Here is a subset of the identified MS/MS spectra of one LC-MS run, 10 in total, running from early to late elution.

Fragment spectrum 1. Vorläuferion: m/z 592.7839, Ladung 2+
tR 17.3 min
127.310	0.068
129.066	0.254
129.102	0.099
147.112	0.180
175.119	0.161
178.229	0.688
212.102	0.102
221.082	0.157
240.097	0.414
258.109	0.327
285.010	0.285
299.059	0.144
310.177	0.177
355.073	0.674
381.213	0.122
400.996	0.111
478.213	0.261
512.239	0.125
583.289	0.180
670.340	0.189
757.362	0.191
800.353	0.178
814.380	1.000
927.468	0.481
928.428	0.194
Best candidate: EQIGSSAMAYK
Reliability: almost certain, 99%
Modified residues: none; Precursor mass error: -0.9 ppm; Matched intensity: 47%
Matched peaks:
y1: 147.112
y2: 310.177
y3: 381.213
y5: 583.289
y7: 757.362
y8: 814.380
y9: 927.468
b2: 258.109
y1-H2O: 129.102
b2-H2O: 240.097

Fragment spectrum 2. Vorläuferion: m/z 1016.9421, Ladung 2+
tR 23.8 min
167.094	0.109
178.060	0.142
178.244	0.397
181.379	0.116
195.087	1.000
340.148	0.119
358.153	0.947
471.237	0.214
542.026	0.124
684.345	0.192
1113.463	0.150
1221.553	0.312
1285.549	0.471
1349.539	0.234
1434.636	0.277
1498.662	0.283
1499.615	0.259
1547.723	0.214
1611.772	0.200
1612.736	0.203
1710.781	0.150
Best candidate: GHYLNVTAATM[Oxidation]EDM[Oxidation]YER
Reliability: highly likely, 90%
Modified residues: oxidation on M11 and oxidation on M14; Precursor mass error: +1.5 ppm; Matched intensity: 56%
Matched peaks:
y11: 1349.539
b2: 195.087
b3: 358.153
b4: 471.237
b6: 684.345
y11-CH4SO: 1285.549
y13-CH4SO: 1498.662
a2: 167.094

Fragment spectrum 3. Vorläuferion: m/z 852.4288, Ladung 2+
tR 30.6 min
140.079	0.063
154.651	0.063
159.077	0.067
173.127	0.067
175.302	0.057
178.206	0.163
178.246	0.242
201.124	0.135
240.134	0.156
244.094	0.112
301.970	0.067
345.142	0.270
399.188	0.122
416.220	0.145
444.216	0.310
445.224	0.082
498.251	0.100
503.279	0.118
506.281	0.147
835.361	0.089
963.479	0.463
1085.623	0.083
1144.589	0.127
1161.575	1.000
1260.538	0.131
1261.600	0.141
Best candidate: VTGADVPTPYAENLEK
Reliability: highly likely, 90%
Modified residues: none; Precursor mass error: +1.0 ppm; Matched intensity: 60%
Matched peaks:
y4: 503.279
y8: 963.479
y10: 1161.575
b2: 201.124
b5: 444.216
b3-H2O: 240.134
a2: 173.127
int. TG: 159.077
int. EN: 244.094
int. TGAD: 345.142

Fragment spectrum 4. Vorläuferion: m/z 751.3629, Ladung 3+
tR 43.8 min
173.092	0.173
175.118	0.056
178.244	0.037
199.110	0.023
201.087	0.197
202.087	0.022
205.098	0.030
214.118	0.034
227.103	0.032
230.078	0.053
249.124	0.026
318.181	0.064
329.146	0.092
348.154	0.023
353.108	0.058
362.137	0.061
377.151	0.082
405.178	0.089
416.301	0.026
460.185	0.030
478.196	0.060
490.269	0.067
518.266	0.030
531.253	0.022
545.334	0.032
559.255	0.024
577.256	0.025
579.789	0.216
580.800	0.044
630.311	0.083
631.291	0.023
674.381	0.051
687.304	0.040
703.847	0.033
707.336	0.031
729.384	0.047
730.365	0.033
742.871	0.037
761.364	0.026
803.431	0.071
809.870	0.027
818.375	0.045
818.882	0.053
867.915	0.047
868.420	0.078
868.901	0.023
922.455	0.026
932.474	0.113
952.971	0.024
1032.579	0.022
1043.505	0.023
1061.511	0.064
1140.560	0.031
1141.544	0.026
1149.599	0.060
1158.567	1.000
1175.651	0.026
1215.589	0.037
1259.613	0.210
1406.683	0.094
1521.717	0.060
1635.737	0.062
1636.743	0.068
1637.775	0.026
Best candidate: AEFGIVNDFTPEEEEEIKR
Reliability: almost certain, 99%
Modified residues: none; Precursor mass error: +1.1 ppm; Matched intensity: 82%
Matched peaks:
y1: 175.118
y3: 416.301
y4: 545.334
y5: 674.381
y6: 803.431
y7: 932.474
y8: 1061.511
y8++: 531.253
y9: 1158.567
y9++: 579.789
y10: 1259.613
y10++: 630.311
y11: 1406.683
y11++: 703.847
y12: 1521.717
y12++: 761.364
y13: 1635.737
y13++: 818.375
y14++: 867.915
y16++: 952.971
b2: 201.087
b3: 348.154
b4: 405.178
b5: 518.266
y8-H2O: 1043.505
y9-H2O: 1140.560
y9-NH3: 1141.544
y13-NH3++: 809.870
a2: 173.092
a5: 490.269
int. TP: 199.110
int. FG: 205.098
int. VN: 214.118
int. PE: 227.103
int. ND: 230.078
int. FT: 249.124
int. FGI: 318.181
int. VND: 329.146
int. NDFT: 478.196
y13++ isotope: 818.882
y14++ isotope: 868.420
y13 isotope: 1636.743

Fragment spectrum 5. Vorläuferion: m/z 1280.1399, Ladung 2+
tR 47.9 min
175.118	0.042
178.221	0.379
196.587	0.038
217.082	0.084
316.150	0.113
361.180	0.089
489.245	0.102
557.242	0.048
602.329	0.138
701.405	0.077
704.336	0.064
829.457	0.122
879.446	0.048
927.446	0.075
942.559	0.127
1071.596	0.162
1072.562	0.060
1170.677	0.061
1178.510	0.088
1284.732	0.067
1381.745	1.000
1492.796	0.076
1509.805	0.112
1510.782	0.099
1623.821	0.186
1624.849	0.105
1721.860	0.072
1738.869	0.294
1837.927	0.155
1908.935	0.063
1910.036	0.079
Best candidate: SEVFSTAVDNQPNVEIQVLQGER
Reliability: almost certain, 99%
Modified residues: none; Precursor mass error: +1.6 ppm; Matched intensity: 70%
Matched peaks:
y1: 175.118
y3: 361.180
y4: 489.245
y5: 602.329
y6: 701.405
y7: 829.457
y9: 1071.596
y12: 1381.745
y13: 1509.805
y14: 1623.821
y15: 1738.869
y16: 1837.927
b2: 217.082
b3: 316.150
b11: 1178.510
y13-NH3: 1492.796
y15-NH3: 1721.860
b7-H2O: 704.336

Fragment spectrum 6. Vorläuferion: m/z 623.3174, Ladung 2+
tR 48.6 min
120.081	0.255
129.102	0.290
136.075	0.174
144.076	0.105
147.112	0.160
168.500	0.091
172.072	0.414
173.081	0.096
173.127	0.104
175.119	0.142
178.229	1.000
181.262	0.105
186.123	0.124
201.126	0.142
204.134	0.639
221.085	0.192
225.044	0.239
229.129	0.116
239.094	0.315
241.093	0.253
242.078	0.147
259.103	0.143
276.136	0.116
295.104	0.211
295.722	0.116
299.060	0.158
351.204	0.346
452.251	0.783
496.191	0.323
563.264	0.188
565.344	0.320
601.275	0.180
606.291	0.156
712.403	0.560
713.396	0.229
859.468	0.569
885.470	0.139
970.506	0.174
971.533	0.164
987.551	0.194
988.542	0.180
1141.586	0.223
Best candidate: NGSQFFITFGK
Reliability: almost certain, 99%
Modified residues: none; Precursor mass error: +1.0 ppm; Matched intensity: 48%
Matched peaks:
y1: 147.112
y2: 204.134
y3: 351.204
y4: 452.251
y6: 712.403
y7: 859.468
b2: 172.072
b3: 259.103
y1-H2O: 129.102
y2-H2O: 186.123
y8-NH3: 970.506
b3-H2O: 241.093
b3-NH3: 242.078
a2: 144.076
int. QF: 276.136
immonium F: 120.081

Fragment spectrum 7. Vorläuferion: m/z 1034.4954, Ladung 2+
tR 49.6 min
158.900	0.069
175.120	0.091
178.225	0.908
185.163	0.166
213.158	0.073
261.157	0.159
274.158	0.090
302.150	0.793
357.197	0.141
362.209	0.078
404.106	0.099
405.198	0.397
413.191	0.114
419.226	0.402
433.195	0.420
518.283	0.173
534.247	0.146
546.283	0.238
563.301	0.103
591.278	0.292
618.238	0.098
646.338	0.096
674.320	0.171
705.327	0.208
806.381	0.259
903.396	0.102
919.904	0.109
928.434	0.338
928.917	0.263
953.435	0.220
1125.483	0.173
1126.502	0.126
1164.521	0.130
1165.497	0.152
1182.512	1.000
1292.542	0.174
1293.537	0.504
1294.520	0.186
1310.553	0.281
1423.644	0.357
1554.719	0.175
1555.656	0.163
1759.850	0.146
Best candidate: VIPGFMLQGGDFTNGDGTGGK
Reliability: almost certain, 99%
Modified residues: none; Precursor mass error: +1.5 ppm; Matched intensity: 58%
Matched peaks:
y3: 261.157
y4: 362.209
y5: 419.226
y6: 534.247
y7: 591.278
y8: 705.327
y10: 953.435
y12: 1125.483
y13: 1182.512
y14: 1310.553
y15: 1423.644
y19++: 928.434
b2: 213.158
y13-NH3: 1165.497
y14-H2O: 1292.542
y14-NH3: 1293.537
y19-NH3++: 919.904
a2: 185.163
int. PGF: 302.150
int. PGFM: 433.195

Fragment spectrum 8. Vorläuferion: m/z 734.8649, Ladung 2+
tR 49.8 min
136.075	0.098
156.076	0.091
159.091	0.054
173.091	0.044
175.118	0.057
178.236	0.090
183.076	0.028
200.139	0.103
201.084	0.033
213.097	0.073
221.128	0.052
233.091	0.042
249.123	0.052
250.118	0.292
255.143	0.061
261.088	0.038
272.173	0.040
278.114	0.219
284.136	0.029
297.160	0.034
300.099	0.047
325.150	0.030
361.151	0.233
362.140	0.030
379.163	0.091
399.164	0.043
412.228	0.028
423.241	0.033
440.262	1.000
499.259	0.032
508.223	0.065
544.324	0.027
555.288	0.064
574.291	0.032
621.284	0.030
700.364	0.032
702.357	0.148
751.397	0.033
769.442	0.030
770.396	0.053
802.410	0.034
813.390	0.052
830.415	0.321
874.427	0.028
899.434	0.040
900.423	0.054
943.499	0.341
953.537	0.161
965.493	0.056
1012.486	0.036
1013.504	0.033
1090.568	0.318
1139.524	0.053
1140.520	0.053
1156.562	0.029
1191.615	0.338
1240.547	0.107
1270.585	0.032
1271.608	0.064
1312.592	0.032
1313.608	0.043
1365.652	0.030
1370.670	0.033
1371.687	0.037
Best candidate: NYTFLQFDPAPR
Reliability: almost certain, 99%
Modified residues: none; Precursor mass error: +0.4 ppm; Matched intensity: 65%
Matched peaks:
y1: 175.118
y2: 272.173
y4: 440.262
y5: 555.288
y6: 702.357
y7: 830.415
y8: 943.499
y9: 1090.568
y10: 1191.615
b2: 278.114
b3: 379.163
y2-NH3: 255.143
y7-NH3: 813.390
b2-NH3: 261.088
b3-H2O: 361.151
b4-H2O: 508.223
a2: 250.118
int. TF-CO: 221.128
int. TF: 249.123
immonium Y: 136.075

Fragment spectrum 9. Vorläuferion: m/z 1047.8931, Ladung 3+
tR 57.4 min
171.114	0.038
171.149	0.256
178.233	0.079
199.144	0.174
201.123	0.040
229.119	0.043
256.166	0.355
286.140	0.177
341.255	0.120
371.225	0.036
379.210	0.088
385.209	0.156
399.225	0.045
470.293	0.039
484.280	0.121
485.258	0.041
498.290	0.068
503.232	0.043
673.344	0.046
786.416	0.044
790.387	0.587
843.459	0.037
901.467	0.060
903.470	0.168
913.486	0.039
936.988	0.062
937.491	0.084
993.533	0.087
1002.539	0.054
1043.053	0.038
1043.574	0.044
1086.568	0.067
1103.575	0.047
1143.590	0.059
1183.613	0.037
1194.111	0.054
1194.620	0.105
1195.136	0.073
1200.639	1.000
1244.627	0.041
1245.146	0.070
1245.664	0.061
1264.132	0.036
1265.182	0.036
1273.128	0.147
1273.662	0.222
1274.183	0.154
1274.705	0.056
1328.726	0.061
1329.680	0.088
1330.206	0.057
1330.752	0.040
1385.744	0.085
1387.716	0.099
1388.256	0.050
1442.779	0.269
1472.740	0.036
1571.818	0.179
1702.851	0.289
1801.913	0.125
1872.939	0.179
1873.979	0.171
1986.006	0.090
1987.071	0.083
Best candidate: VVGIDLGTTNSVIAVMEGGKPTVIPNAEGFR
Reliability: almost certain, 99%
Modified residues: none; Precursor mass error: +1.1 ppm; Matched intensity: 76%
Matched peaks:
y3: 379.210
y7: 790.387
y8: 903.470
y9: 1002.539
y10: 1103.575
y11: 1200.639
y12: 1328.726
y13: 1385.744
y14: 1442.779
y15: 1571.818
y15++: 786.416
y16: 1702.851
y17: 1801.913
y17++: 901.467
y18: 1872.939
y18++: 936.988
y19++: 993.533
y20++: 1043.053
y21++: 1086.568
y22++: 1143.590
y23++: 1194.111
y24++: 1244.627
y26++: 1329.680
b2: 199.144
b3: 256.166
b5: 484.280
y11-NH3: 1183.613
y25-H2O++: 1264.132
b26-NH3++: 1273.662
a2: 171.149
int. GI: 171.114
int. TV: 201.123
int. ID: 229.119
int. GID: 286.140
int. VGID: 385.209
int. GIDL: 399.225
y18++ isotope: 937.491
y23++ isotope: 1194.620

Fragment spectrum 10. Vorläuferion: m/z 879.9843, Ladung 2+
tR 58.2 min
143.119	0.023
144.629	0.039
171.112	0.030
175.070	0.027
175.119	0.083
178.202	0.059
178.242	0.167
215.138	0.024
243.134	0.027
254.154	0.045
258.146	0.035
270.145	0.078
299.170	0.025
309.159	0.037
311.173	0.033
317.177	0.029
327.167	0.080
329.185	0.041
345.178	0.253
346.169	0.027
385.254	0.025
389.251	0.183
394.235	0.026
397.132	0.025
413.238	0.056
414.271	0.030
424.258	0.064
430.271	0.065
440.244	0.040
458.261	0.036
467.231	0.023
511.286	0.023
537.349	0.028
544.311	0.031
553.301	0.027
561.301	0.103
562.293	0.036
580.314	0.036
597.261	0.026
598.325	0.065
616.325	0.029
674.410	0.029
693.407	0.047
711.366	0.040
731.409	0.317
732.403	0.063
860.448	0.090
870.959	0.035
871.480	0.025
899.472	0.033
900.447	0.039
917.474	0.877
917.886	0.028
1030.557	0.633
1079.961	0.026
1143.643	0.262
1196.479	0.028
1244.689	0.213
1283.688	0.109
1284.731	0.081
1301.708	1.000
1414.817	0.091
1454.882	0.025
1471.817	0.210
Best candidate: SSIGIGTLLGEGIGDTLR
Reliability: almost certain, 99%
Modified residues: none; Precursor mass error: +1.0 ppm; Matched intensity: 79%
Matched peaks:
y1: 175.119
y3: 389.251
y5: 561.301
y7: 731.409
y8: 860.448
y9: 917.474
y10: 1030.557
y11: 1143.643
y12: 1244.689
y13: 1301.708
y14: 1414.817
y15: 1471.817
b2: 175.070
b4: 345.178
b5: 458.261
b7: 616.325
y9-H2O: 899.472
y9-NH3: 900.447
y13-H2O: 1283.688
b3-H2O: 270.145
b4-H2O: 327.167
b5-H2O: 440.244
b7-H2O: 598.325
parent-NH3++: 871.480
int. IG-CO: 143.119
int. IG: 171.112
int. TL: 215.138
int. SIG: 258.146
int. GIGT: 329.185
int. LLGE: 413.238

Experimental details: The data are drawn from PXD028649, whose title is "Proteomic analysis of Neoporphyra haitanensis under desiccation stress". Sample from Pyropia haitanensis. Conditions of this sample: material: thalli; treatment: desiccation to 5% relative water content. Proteins were cut into peptides with trypsin. MS instrument: Orbitrap Fusion Lumos | fragmentation: HCD.